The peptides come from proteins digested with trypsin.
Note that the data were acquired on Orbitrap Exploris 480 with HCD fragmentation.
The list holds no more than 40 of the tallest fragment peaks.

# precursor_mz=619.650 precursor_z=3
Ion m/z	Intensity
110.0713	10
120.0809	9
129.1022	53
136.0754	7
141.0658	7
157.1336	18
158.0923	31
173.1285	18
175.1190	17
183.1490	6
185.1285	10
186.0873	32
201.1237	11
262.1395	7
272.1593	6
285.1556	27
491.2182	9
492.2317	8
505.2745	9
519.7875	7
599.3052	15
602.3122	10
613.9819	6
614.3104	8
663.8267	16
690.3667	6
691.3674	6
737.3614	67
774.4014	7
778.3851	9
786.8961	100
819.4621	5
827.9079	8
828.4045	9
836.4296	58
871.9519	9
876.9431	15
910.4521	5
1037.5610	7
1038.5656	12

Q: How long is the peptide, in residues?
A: A total of 15 residues.

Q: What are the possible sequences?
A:
1. NAVVFETYKDREMVR: 99%

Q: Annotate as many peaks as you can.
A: 786.8961 -> y12++; 737.3614 -> y11++; 836.4296 -> y13++; 186.0873 -> b2; 158.0923 -> a2; 285.1556 -> b3; 175.1190 -> y1; 663.8267 -> y10++; 599.3052 -> y9++; 778.3851 -> y12-NH3++; 871.9519 -> y14++; 120.0809 -> immonium F; 136.0754 -> immonium Y; 690.3667 -> y5

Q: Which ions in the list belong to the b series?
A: b2 and b3.

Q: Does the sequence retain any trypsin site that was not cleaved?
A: The count is 2, after K9 and R11.

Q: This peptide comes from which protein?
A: Putative lipoprotein (Amuc_2001, B2UP41), residues 621 to 635.

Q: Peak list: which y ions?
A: y1, y5, y9, y10, y11, y12, y13 and y14.